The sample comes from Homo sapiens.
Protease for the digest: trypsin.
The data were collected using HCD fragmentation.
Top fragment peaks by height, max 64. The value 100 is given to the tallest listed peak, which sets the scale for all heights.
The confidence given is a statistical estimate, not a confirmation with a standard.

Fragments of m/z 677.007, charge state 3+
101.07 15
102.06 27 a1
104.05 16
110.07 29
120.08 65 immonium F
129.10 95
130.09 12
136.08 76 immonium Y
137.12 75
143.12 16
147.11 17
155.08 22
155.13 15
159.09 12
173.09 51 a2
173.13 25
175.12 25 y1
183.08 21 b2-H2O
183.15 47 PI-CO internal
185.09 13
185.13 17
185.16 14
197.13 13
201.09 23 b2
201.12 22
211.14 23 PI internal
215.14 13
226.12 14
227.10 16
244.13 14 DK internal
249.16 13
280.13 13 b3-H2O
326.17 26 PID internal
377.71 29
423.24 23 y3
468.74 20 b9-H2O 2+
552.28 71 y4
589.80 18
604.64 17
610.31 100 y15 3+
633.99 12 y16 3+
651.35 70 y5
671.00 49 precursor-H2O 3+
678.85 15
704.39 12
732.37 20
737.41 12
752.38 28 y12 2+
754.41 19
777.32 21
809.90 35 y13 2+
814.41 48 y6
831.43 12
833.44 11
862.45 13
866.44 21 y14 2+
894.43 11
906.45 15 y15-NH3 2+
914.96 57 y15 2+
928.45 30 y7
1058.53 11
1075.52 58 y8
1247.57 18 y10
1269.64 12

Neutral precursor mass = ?
2027.999 Da; that is (m/z − 1.00728) times 3.

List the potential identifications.
EAPIDKKGN[Deamidated]FNYVEFTR, confident, 99%